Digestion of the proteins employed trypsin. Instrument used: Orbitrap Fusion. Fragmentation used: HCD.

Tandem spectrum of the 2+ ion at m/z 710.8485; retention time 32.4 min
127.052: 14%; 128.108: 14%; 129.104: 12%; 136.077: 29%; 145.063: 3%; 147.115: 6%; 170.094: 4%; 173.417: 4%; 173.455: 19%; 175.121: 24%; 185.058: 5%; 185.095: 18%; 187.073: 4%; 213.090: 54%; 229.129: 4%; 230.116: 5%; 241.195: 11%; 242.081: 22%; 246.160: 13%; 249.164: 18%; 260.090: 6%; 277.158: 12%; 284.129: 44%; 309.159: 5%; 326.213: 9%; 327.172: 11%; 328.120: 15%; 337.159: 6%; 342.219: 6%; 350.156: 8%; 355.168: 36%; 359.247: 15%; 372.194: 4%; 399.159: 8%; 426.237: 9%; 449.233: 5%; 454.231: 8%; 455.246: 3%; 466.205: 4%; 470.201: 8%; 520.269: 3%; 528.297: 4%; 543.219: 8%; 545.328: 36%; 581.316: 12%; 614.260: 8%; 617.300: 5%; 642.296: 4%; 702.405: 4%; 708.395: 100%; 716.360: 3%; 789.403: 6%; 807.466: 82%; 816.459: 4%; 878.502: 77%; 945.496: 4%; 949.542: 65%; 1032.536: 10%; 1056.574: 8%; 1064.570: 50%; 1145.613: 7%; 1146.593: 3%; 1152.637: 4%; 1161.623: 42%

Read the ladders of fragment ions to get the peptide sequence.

The neutral mass calculated from the precursor m/z 710.8485 and charge 2+ is 1419.682 Da.

Here is the y series, read from the C-terminus and starting from water plus a proton (19.018):
y1 175.121: +156.103 = R
y2 246.160: +71.039 = A
y3 359.247: +113.087 = L/I
y4 545.328: +186.081 = W
y5 708.395: +163.067 = Y
y6 807.466: +99.071 = V
y7 878.502: +71.036 = A
y8 949.542: +71.040 = A
y9 1064.570: +115.028 = D
y10 1161.623: +97.053 = P
Taking the last y ion from MH+ leaves 259.07 = residues not identified by this step

b ladder, read from the N-terminal end, beginning with a proton (1.007):
b2 145.063: +144.056 = a gap that could be G + S
b3 260.090: +115.027 = D
b(n) 543.219: +283.129 = a gap that could be P + W

Together the steps give (144.056 Da)DPDAAVYWLAR, with each open stretch written as its mass. Mass does not tell L from I, so L stands for either.

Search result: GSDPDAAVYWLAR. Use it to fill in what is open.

The gap of 144.056 is GS, calculated 144.053.
Total: 1419.678 Da calculated, 1419.682 Da from the precursor.

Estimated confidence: 99%
Fragment ions:
y1: 175.121
y2: 246.160
y3: 359.247
y4: 545.328
y5: 708.395
y6: 807.466
y7: 878.502
y8: 949.542
y9: 1064.570
y10: 1161.623
y10++: 581.316
b2: 145.063
b3: 260.090
b6: 543.219
y3-NH3: 342.219
y4-NH3: 528.297
b2-H2O: 127.052
b3-H2O: 242.081
int. DP-CO: 185.095
int. DA: 187.073
int. DP: 213.090
int. PDA: 284.129
int. DPD: 328.120
int. YW: 350.156
int. PDAA: 355.168
int. DPDA: 399.159
int. PDAAVY: 617.300
imm. Y: 136.077